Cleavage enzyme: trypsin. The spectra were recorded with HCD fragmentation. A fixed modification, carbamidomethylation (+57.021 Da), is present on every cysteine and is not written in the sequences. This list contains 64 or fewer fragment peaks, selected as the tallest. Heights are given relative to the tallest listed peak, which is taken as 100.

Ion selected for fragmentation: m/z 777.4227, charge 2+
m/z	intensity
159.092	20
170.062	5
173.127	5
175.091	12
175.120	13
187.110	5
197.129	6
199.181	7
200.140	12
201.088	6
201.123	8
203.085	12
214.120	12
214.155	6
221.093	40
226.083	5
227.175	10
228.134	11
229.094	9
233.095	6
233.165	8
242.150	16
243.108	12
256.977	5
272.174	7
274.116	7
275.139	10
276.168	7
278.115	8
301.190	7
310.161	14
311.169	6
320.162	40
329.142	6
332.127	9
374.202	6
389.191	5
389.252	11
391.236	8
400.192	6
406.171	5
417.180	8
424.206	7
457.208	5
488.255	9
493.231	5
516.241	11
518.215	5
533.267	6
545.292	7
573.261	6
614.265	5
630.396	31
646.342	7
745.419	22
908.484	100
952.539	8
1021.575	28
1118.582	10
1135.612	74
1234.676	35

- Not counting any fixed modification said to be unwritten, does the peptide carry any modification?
  No, nothing to report.

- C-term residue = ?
  R = arginine.

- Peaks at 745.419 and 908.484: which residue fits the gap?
  A gap of 163.065 fits tyrosine (Y), residue mass 163.063.

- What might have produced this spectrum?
  YGVVNIYDQIITR - 0.99

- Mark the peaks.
  y1	175.120
y2	276.168
y3	389.252
y5	630.396
y6	745.419
y7	908.484
y8	1021.575
y9	1135.612
y10	1234.676
b2	221.093
b3	320.162
b5	533.267
y9-NH3	1118.582
b2-H2O	203.085
b5-NH3	516.241
internal II-CO	199.181
internal NI-CO	200.140
internal VN	214.120
internal QI-CO	214.155
internal II	227.175
internal NI	228.134
internal QI	242.150